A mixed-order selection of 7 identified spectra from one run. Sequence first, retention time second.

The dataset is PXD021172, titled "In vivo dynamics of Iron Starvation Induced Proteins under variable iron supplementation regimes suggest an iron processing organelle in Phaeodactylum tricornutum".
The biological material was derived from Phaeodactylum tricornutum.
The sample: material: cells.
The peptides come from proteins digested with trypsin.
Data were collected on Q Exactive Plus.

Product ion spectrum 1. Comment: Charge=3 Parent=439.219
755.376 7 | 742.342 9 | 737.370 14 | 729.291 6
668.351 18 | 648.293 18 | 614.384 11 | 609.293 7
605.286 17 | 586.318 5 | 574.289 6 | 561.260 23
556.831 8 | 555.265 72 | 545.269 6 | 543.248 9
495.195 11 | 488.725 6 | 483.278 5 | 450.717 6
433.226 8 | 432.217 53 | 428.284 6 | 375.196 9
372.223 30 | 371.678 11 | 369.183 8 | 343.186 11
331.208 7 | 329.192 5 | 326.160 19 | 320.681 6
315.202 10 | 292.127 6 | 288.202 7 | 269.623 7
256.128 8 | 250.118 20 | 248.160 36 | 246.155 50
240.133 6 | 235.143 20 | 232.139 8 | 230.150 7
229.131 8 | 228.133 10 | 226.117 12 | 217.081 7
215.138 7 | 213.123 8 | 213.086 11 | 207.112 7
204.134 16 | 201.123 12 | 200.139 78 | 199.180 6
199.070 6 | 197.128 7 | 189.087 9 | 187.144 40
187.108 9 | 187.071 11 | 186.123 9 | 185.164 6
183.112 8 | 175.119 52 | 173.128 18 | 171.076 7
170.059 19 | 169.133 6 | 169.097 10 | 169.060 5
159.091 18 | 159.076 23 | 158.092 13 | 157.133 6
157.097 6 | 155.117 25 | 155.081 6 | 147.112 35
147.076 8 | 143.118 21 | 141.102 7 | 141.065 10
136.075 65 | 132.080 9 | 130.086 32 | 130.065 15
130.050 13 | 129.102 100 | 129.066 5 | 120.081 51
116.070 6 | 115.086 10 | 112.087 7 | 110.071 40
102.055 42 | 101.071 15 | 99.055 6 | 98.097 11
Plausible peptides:
1) WRPDLSEGEAR (prob. 99%)
Marked peaks:
| m/z | ion |
|---|---|
| 102.055 | E immonium |
| 112.087 | R-NH3 immonium |
| 158.092 | y_1-NH3 |
| 159.091 | W immonium |
| 175.119 | y_1 |
| 229.131 | y_2-NH3 |
| 246.155 | y_2 |
| 269.623 | b_4-NH3 2+ |
| 326.160 | b_2-NH3 |
| 343.186 | b_2 |
| 375.196 | y_3 |
| 432.217 | y_4 |
| 543.248 | y_5-H2O |
| 555.265 | b_4 |
| 561.260 | y_5 |
| 648.293 | y_6 |
| 668.351 | b_5 |
| 737.370 | b_6-H2O |
| 755.376 | b_6 |
Recorded at 28.2 min

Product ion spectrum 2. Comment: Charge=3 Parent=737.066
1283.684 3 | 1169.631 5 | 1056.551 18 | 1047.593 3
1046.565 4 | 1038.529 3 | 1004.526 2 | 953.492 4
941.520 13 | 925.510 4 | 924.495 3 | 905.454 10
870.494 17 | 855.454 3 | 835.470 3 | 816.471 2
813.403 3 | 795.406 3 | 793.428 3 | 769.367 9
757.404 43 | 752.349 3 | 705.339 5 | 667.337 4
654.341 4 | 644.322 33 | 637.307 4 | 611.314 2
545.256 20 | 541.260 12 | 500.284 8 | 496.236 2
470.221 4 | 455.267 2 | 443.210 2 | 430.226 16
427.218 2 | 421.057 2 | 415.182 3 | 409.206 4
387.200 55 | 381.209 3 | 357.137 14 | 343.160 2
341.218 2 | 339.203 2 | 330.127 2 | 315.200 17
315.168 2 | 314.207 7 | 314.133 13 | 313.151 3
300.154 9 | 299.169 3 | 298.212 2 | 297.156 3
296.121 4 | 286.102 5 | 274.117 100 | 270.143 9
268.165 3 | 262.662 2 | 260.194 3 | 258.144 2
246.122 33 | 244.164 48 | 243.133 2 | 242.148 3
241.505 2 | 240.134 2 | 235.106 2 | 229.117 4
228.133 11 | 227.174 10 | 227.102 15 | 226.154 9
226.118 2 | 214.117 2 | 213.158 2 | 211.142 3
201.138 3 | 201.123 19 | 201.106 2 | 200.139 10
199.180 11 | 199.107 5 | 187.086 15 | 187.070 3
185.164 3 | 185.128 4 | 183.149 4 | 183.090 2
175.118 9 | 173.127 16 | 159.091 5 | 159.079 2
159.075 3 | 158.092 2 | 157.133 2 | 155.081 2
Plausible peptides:
1) SWILPESLNLDALLVDDAPK (prob. 99%)
Marked peaks:
| m/z | ion |
|---|---|
| 157.133 | int. AL-CO |
| 159.075 | int. DA-CO |
| 159.091 | W immonium |
| 173.127 | int. SL-CO |
| 183.149 | int. LP-CO |
| 185.128 | int. AL |
| 185.164 | int. LV-CO |
| 187.070 | int. DA |
| 199.107 | int. PE-CO |
| 199.180 | int. IL-CO |
| 200.139 | int. LN-CO |
| 201.123 | int. SL |
| 211.142 | int. LP |
| 213.158 | int. LV |
| 226.154 | y_2-H2O |
| 227.102 | int. PE |
| 227.174 | int. IL |
| 228.133 | int. LN |
| 229.117 | int. LD |
| 244.164 | y_2 |
| 246.122 | a_2 |
| 274.117 | b_2 |
| 296.121 | int. PES-H2O |
| 298.212 | int. ALL |
| 300.154 | int. LDA |
| 314.133 | int. PES |
| 315.200 | y_3 |
| 330.127 | int. VDD |
| 341.218 | int. LNL |
| 343.160 | int. NLD |
| 387.200 | b_3 |
| 427.218 | int. LPES |
| 430.226 | y_4 |
| 443.210 | int. LVDD |
| 500.284 | b_4 |
| 541.260 | int. PESLN |
| 545.256 | y_5 |
| 644.322 | y_6 |
| 654.341 | int. PESLNL |
| 757.404 | y_7 |
| 795.406 | b_7-H2O |
| 813.403 | b_7 |
| 855.454 | y_16 2+ |
| 870.494 | y_8 |
| 924.495 | y_9-NH3 |
| 941.520 | y_9 |
| 1038.529 | y_10-H2O |
| 1056.551 | y_10 |
| 1169.631 | y_11 |
| 1283.684 | y_12 |
Recorded at 90.9 min

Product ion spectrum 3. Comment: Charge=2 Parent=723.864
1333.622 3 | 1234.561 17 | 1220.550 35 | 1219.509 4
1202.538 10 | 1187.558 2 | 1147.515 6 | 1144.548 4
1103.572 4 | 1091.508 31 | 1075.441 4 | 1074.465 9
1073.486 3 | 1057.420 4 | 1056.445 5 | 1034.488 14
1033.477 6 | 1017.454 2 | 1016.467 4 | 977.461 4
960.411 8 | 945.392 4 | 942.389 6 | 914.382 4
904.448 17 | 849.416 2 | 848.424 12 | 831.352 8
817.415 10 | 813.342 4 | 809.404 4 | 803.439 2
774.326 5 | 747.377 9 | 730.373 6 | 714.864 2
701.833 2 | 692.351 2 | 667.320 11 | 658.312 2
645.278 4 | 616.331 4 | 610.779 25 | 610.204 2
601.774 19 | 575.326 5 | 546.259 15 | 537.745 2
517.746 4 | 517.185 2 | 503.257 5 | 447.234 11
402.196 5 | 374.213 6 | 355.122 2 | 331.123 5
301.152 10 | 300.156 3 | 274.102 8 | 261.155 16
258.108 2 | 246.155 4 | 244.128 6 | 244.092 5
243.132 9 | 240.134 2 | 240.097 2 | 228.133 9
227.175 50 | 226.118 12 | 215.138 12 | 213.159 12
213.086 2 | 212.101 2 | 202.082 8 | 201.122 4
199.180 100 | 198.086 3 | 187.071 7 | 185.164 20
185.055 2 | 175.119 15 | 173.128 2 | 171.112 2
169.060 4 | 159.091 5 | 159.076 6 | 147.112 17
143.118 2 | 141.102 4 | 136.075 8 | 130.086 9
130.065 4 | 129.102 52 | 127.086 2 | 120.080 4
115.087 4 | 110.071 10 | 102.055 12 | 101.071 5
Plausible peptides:
1) VLSNESSNLEQAR (prob. 99%)
Marked peaks:
| m/z | ion |
|---|---|
| 101.071 | Q immonium |
| 102.055 | E immonium |
| 175.119 | y_1 |
| 185.164 | a_2 |
| 213.159 | b_2 |
| 246.155 | y_2 |
| 374.213 | y_3 |
| 503.257 | y_4 |
| 616.331 | y_5 |
| 714.864 | prec-H2O 2+ |
| 730.373 | y_6 |
| 817.415 | y_7 |
| 904.448 | y_8 |
| 1016.467 | y_9-NH3 |
| 1033.477 | y_9 |
| 1147.515 | y_10 |
| 1234.561 | y_11 |
Recorded at 23.2 min

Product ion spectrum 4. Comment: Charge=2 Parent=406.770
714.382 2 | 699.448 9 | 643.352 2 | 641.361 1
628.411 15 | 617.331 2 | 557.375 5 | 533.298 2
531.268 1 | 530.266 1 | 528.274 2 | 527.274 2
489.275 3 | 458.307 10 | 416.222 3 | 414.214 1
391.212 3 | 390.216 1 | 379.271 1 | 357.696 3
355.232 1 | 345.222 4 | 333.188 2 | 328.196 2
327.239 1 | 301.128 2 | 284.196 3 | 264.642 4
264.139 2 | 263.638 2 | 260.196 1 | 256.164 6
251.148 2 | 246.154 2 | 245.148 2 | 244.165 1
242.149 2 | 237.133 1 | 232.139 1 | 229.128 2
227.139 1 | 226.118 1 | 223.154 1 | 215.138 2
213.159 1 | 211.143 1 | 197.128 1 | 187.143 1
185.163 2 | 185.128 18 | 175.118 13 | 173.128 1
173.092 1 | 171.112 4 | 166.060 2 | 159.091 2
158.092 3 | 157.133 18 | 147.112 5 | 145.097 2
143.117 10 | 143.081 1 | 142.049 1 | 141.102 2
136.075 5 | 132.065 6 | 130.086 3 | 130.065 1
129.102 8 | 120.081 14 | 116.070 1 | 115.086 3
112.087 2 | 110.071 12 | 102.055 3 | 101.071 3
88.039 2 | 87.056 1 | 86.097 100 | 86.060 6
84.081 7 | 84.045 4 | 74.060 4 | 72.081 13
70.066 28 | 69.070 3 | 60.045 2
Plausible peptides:
1) IAAVIVAR (prob. 99%)
Marked peaks:
| m/z | ion |
|---|---|
| 72.081 | V immonium |
| 86.097 | L/I immonium |
| 112.087 | R-NH3 immonium |
| 115.086 | int. AA-CO |
| 143.081 | int. AA |
| 143.117 | int. AV-CO |
| 157.133 | a_2 |
| 158.092 | y_1-NH3 |
| 171.112 | int. AV |
| 175.118 | y_1 |
| 185.128 | b_2 |
| 185.163 | int. VI-CO |
| 213.159 | int. VI |
| 229.128 | y_2-NH3 |
| 242.149 | int. AAV |
| 246.154 | y_2 |
| 256.164 | b_3 |
| 284.196 | int. AVI |
| 327.239 | a_4 |
| 328.196 | y_3-NH3 |
| 345.222 | y_3 |
| 355.232 | b_4 |
| 458.307 | y_4 |
| 557.375 | y_5 |
| 628.411 | y_6 |
| 699.448 | y_7 |
Recorded at 29.1 min

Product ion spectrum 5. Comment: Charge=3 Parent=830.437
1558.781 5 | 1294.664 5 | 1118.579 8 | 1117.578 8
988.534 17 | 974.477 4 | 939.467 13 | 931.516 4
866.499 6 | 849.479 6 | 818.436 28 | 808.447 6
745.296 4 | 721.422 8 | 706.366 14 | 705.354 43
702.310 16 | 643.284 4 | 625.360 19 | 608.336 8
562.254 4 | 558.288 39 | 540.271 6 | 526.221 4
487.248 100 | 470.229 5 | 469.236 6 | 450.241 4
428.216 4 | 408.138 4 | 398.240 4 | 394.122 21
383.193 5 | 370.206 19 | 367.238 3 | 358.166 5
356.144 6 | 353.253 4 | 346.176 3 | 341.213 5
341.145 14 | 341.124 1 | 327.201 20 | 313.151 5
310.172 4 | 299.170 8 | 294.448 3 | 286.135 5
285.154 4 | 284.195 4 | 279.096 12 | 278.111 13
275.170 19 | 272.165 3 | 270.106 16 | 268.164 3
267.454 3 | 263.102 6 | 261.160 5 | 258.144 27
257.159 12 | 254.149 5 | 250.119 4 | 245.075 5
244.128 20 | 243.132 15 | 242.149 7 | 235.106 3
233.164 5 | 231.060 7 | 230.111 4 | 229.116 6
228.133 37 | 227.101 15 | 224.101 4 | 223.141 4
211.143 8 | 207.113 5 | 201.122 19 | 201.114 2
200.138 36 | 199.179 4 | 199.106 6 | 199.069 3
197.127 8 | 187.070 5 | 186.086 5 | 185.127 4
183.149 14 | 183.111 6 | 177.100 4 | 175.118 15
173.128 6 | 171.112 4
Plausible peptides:
1) NLVANLLQYDEVEGIIFAPDQK (prob. 99%)
Marked peaks:
| m/z | ion |
|---|---|
| 171.112 | int. VA |
| 186.086 | int. AN |
| 187.070 | int. EG |
| 200.138 | a_2 |
| 201.122 | int. EV-CO |
| 228.133 | b_2 |
| 229.116 | int. EV |
| 233.164 | int. IF-CO |
| 242.149 | int. LQ |
| 244.128 | y_4 2+ |
| 245.075 | int. DE |
| 257.159 | y_2-H2O |
| 258.144 | y_2-NH3 |
| 261.160 | int. IF |
| 275.170 | y_2 |
| 279.096 | int. YD |
| 284.195 | int. LVA |
| 285.154 | int. VAN |
| 299.170 | int. ANL |
| 310.172 | b_3-NH3 |
| 327.201 | b_3 |
| 341.145 | int. PDQ |
| 341.213 | int. NLL |
| 398.240 | b_4 |
| 408.138 | int. YDE |
| 469.236 | y_4-H2O |
| 470.229 | y_4-NH3 |
| 487.248 | y_4 |
| 540.271 | y_5-H2O |
| 558.288 | y_5 |
| 608.336 | b_6-NH3 |
| 625.360 | b_6 |
| 705.354 | y_6 |
| 721.422 | b_7-NH3 |
| 818.436 | y_7 |
| 849.479 | b_8-NH3 |
| 866.499 | b_8 |
| 931.516 | y_8 |
| 988.534 | y_9 |
| 1117.578 | y_10 |
| 1118.579 | y_10 isotope |
| 1558.781 | b_14 |
Recorded at 86.7 min

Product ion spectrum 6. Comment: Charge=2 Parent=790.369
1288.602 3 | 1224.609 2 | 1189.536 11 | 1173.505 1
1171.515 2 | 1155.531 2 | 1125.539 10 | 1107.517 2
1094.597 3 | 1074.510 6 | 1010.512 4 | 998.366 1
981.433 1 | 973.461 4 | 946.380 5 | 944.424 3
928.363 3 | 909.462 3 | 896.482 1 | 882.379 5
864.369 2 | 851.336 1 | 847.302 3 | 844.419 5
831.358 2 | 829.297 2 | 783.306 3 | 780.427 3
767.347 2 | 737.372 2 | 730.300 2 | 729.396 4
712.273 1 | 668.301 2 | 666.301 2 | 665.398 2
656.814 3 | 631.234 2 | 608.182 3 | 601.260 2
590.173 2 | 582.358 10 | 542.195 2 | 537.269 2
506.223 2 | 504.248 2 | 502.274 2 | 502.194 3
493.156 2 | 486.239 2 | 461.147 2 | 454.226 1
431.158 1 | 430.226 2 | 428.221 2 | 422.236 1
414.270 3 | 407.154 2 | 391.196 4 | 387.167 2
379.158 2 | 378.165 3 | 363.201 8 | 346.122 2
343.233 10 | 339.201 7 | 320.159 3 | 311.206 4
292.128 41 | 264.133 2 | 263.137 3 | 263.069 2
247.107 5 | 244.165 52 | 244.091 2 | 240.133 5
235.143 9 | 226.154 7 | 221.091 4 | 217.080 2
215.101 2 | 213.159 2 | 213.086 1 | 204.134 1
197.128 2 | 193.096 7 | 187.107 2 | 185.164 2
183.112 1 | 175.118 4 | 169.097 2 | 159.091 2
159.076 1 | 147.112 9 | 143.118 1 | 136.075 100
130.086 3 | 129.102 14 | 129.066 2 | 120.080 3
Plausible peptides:
1) AGYVDTEDM[Oxidation]PAAVPK (prob. 99%)
Marked peaks:
| m/z | ion |
|---|---|
| 129.066 | b_2 |
| 129.102 | y_1-H2O |
| 130.086 | y_1-NH3 |
| 136.075 | Y immonium |
| 147.112 | y_1 |
| 169.097 | int. PA |
| 187.107 | int. VD-CO |
| 193.096 | int. GY-CO |
| 197.128 | int. VP |
| 215.101 | int. VD |
| 217.080 | int. DT |
| 221.091 | int. GY |
| 226.154 | y_2-H2O |
| 235.143 | int. YV-CO |
| 240.133 | int. PAA |
| 244.165 | y_2 |
| 263.069 | int. DM[Oxidation] |
| 263.137 | int. YV |
| 264.133 | a_3 |
| 292.128 | b_3 |
| 320.159 | int. GYV |
| 339.201 | int. PAAV |
| 343.233 | y_3 |
| 346.122 | int. DTE |
| 363.201 | a_4 |
| 378.165 | int. YVD |
| 387.167 | int. M[Oxidation]PAA |
| 391.196 | b_4 |
| 414.270 | y_4 |
| 431.158 | int. DM[Oxidation]PA |
| 461.147 | int. DTED |
| 493.156 | int. TEDM[Oxidation] |
| 506.223 | b_5 |
| 582.358 | y_6 |
| 665.398 | y_7-CH4SO |
| 729.396 | y_7 |
| 780.427 | y_8-CH4SO |
| 844.419 | y_8 |
| 851.336 | b_8 |
| 909.462 | y_9-CH4SO |
| 973.461 | y_9 |
| 998.366 | b_9 |
| 1010.512 | y_10-CH4SO |
| 1074.510 | y_10 |
| 1125.539 | y_11-CH4SO |
| 1171.515 | y_11-H2O |
| 1173.505 | b_12-CH4SO |
| 1189.536 | y_11 |
| 1224.609 | y_12-CH4SO |
| 1288.602 | y_12 |
Recorded at 31.4 min

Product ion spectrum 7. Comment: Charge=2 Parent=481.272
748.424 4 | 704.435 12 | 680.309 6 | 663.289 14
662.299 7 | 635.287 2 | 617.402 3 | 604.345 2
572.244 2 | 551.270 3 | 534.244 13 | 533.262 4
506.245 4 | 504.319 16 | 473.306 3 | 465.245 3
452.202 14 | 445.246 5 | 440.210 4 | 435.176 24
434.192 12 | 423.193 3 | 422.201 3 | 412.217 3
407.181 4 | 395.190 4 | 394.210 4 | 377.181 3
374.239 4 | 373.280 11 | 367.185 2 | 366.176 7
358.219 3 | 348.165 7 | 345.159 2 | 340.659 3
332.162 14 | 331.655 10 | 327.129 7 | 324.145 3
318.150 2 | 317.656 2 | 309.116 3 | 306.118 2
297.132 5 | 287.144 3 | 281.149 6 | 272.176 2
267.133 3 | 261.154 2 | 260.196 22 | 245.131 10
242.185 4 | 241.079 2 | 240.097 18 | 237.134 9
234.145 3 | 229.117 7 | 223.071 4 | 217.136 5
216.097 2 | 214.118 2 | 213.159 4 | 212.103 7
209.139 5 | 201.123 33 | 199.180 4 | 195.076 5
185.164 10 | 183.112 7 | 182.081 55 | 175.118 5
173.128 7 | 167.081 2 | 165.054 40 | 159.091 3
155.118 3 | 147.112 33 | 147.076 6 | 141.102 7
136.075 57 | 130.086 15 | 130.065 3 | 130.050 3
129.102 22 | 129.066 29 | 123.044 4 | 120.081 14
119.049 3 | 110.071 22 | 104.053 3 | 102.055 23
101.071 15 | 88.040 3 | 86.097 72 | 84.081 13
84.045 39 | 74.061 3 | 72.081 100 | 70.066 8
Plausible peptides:
1) EQSIMLLK (prob. 99%)
Marked peaks:
| m/z | ion |
|---|---|
| 84.045 | E-H2O immonium |
| 84.081 | K-NH3 immonium |
| 86.097 | L/I immonium |
| 101.071 | Q immonium |
| 102.055 | a_1 |
| 104.053 | M immonium |
| 129.102 | y_1-H2O |
| 130.086 | y_1-NH3 |
| 147.112 | y_1 |
| 240.097 | b_2-H2O |
| 241.079 | b_2-NH3 |
| 242.185 | y_2-H2O |
| 260.196 | y_2 |
| 327.129 | b_3-H2O |
| 332.162 | int. SIM |
| 373.280 | y_3 |
| 440.210 | b_4-H2O |
| 445.246 | int. SIML |
| 504.319 | y_4 |
| 617.402 | y_5 |
| 704.435 | y_6 |
Recorded at 42.0 min